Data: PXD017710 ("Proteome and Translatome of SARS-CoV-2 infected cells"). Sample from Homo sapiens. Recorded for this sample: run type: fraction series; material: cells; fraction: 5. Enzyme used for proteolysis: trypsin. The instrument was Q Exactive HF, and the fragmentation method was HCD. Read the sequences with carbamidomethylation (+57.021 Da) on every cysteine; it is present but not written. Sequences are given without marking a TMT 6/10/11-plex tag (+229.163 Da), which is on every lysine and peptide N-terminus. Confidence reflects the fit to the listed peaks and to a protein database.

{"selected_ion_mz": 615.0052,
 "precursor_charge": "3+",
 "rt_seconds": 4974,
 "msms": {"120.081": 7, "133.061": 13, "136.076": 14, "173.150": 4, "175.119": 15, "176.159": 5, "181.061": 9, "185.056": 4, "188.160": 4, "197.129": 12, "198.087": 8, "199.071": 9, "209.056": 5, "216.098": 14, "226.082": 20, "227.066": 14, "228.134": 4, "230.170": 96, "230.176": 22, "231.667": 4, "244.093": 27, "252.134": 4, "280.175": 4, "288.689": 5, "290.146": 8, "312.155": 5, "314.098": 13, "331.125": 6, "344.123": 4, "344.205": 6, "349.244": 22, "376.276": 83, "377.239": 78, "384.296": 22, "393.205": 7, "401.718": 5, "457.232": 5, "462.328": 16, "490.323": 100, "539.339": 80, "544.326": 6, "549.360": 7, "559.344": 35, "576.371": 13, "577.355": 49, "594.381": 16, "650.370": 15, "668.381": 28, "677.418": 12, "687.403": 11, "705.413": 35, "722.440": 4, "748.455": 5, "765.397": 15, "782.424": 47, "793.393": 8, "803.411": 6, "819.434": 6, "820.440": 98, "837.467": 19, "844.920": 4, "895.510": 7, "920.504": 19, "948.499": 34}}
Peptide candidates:
  FLSQDQINEYK [near certain, 99%]
Chemical formula: C78[13C]8H133N17[15N]2O25 | Precursor mass error: +0.5 ppm | Explained intensity: 76% | Bonds covered: 10 of 10 | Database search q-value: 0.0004 | From protein: Calmodulin-like protein 4 (CALML4, Q96GE6) | Position in protein: 47-57 | Residues the ladder does not order: none
Peak assignments: y1 +K at 376.28, y2 +Y at 539.34, y3 +E at 668.38, y4 +N at 782.42, y5 +I at 895.51, b1 +F at 377.24, b2 +L at 490.32, b3 +S at 577.36, b4 +Q at 705.41, b5 +D at 820.44, b6 +Q at 948.50, y3-18 at 650.37, y4-17 at 765.40, b3-18 at 559.34, b4-18 at 687.40, b5-17 at 803.41, a1 at 349.24, a2 at 462.33, a3 at 549.36, a4 at 677.42, a6 at 920.50, SQ-18 internal at 198.09, SQ internal at 216.10, IN internal at 228.13, QD internal at 244.09, SQD internal at 331.13, immonium F at 120.08, immonium Y at 136.08, tag ion at 230.17